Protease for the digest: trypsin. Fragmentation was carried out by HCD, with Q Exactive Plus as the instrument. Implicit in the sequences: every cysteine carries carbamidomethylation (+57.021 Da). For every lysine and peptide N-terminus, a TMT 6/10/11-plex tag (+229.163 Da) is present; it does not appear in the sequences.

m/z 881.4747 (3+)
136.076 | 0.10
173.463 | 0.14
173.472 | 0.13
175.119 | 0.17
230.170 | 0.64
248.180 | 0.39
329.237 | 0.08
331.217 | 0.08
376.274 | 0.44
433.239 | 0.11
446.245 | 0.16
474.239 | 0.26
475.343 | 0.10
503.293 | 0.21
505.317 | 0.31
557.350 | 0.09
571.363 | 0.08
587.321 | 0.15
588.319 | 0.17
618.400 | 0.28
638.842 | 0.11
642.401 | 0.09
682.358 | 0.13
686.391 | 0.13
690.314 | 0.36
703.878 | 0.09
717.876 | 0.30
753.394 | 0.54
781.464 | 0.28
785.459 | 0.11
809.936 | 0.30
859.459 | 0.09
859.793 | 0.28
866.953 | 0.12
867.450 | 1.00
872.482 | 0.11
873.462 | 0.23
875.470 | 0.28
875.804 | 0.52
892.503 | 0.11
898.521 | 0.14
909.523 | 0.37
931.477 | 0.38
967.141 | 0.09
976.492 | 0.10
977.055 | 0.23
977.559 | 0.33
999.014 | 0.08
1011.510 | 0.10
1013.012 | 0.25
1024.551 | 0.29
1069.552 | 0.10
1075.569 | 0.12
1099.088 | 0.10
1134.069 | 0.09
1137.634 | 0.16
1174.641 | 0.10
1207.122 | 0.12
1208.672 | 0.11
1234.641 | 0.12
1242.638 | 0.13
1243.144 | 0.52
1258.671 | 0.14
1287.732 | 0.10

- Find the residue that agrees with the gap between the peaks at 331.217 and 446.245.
  For a gap of 115.028, the match is aspartate (D), with residue mass 115.027.

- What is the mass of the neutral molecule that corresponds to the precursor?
  2641.402 Da = 3 × (m/z − 1.00728).

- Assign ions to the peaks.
  376.27,y1 +K
505.32,y2 +E
618.40,y3 +L
781.46,y4 +Y
909.52,y5 +Q
1024.55,y6 +D
1137.63,y7 +L
1208.67,y8 +A
977.06,y13²⁺
1099.09,y15²⁺ +ED
331.22,b1 +T
446.25,b2 +D
690.31,b4 +ED
588.32,b6²⁺ +KQ
638.84,b7²⁺ +T
682.36,b8²⁺ +S
717.88,b9²⁺ +A
753.39,b10²⁺ +A
809.94,b11²⁺ +L
867.45,b12²⁺ +D
931.48,b13²⁺ +Q
1013.01,b14²⁺ +Y
1069.55,b15²⁺ +L
1134.07,b16²⁺ +E
892.50,y5-NH3
1258.67,b7-H2O
875.47,parent-H2O³⁺
875.80,parent-NH3³⁺
136.08,imm Y
230.17,tag ion
977.56,y13²⁺ M+1

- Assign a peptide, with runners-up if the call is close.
  TDEDKQTSAALDQYLEK
Reliability: firm, 99%

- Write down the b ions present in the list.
  b1, b2, b4, b6, b7, b8, b9, b10, b11, b12, b13, b14, b15 and b16.

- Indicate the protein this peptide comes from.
  Importin N-terminal domain-containing protein (CTHT_0048410, G0SB02, Chaetomium thermophilum), residues 546 to 562.

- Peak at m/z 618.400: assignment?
  mz=618.400; ion=y3; description=the last 3 residues (LEK), charge 1+

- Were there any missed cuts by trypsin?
  1, on the C-terminal side of K5.